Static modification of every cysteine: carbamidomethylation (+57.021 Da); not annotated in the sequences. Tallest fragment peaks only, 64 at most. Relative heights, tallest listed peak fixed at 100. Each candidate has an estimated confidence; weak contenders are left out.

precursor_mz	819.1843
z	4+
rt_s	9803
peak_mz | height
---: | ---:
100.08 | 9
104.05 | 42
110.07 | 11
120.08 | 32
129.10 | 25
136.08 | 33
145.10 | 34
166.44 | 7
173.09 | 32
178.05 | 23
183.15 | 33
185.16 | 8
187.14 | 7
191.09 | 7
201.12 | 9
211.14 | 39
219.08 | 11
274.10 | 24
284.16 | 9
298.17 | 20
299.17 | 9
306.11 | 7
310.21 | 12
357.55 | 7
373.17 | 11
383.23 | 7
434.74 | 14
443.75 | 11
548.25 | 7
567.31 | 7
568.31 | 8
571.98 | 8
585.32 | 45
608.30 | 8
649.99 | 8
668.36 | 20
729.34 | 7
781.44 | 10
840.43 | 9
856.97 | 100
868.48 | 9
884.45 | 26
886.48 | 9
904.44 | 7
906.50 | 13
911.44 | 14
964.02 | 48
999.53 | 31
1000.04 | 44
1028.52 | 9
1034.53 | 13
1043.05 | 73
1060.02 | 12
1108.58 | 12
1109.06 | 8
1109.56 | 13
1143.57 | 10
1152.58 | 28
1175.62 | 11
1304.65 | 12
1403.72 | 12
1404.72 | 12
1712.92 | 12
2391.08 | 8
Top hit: ATPLSSTVTLSMSADVPLVVEYKIADMGHLK [highly likely]
Molecular formula: C145H241N35O46S2
Calculated monoisotopic mass: 3272.7036 Da
Precursor error: +1.4 ppm
Intensity explained: 71%
Backbone bonds with an ion: 13 of 30
Measured neutral mass: 3272.708 Da
Assignments:
immonium M: 104.05
immonium H: 110.07
y1-18: 129.10
immonium Y: 136.08
a2: 145.10
b2: 173.09
internal PL-28: 183.15
internal SM-28: 191.09
internal LS: 201.12
internal PL: 211.14
internal SM: 219.08
internal SAD: 274.10
internal PLS: 298.17
internal SMS: 306.11
internal VPL: 310.21
internal SADV: 373.17
b4: 383.23
y5: 585.32
b9-18: 840.43
y15^2: 856.97
y8: 884.45
y16^2: 906.50
y17^2: 964.02
y18^2: 999.53
y18^2 13C: 1000.04
y29^3: 1034.53
y19^2: 1043.05
y20^2: 1108.58
y21-17^2: 1143.57
y10: 1175.62
y11: 1304.65
y12: 1403.72
y12 13C: 1404.72
y15: 1712.92

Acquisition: The origin of the sample is Homo sapiens. Sample conditions: material: UPS1 protein standard spike-in; dose: 100 fmol UPS1; method: Q Exactive shotgun LC-MS/MS. Digestion was done with trypsin. Tandem mass spectra were obtained by HCD.